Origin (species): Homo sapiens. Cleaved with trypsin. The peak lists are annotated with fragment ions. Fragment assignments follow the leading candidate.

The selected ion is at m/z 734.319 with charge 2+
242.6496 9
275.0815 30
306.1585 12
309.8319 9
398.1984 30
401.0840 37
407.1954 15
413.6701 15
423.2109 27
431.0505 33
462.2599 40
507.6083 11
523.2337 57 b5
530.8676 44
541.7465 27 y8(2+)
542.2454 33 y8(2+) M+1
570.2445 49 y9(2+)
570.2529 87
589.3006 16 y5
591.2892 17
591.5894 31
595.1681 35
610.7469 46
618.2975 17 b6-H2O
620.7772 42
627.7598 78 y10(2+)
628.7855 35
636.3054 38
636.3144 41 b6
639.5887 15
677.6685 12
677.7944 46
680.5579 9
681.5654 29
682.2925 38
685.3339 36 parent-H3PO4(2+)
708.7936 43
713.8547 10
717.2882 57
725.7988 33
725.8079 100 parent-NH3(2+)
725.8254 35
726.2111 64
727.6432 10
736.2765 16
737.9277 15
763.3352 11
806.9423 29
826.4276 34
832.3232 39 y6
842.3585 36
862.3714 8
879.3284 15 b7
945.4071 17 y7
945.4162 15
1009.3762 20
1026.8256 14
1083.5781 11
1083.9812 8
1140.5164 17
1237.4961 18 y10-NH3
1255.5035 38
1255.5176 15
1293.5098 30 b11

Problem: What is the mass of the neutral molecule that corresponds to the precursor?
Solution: 1466.623 Da, calculated as (m/z − 1.00728) × 2.

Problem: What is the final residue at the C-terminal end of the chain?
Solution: Residue: arginine (R).

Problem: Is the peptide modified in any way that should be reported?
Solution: Yes. Reportable: phosphorylation on Y7.

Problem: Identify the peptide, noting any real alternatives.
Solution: NVDGHLY(ph)ELDGR
Confidence: very strong

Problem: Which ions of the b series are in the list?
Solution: b5, b6, b7 and b11.

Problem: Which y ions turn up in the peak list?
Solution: y5, y6, y7, y8, y9 and y10.